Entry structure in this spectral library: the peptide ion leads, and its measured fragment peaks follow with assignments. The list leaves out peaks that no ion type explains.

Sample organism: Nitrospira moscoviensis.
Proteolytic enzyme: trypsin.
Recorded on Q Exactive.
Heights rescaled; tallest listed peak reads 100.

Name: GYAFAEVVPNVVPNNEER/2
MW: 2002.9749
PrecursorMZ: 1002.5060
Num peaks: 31
175.119 19 y1
191.119 6 int. AF-CO
193.098 7 a2
201.087 6 int. AE
201.124 3 int. EV-CO
212.103 5 int. PN
219.114 11 int. AF
221.093 9 b2
229.118 4 int. EV
259.093 5 int. EE
290.151 8 int. AFA
292.130 18 b3
300.156 5 int. AEV
304.163 5 y2
311.174 7 int. VPN
348.158 8 int. FAE
410.242 4 int. VVPN
419.193 4 int. AFAE
439.201 3 b4
611.286 3 a6
639.274 4 b6
738.351 9 b7
741.323 4 y6-NH3
758.346 40 y6
857.420 7 y7
1070.525 4 y9
1150.547 6 y10-NH3
1167.577 100 y10
1266.644 22 y11
1365.731 12 y12
1494.753 6 y13
Confidence: probable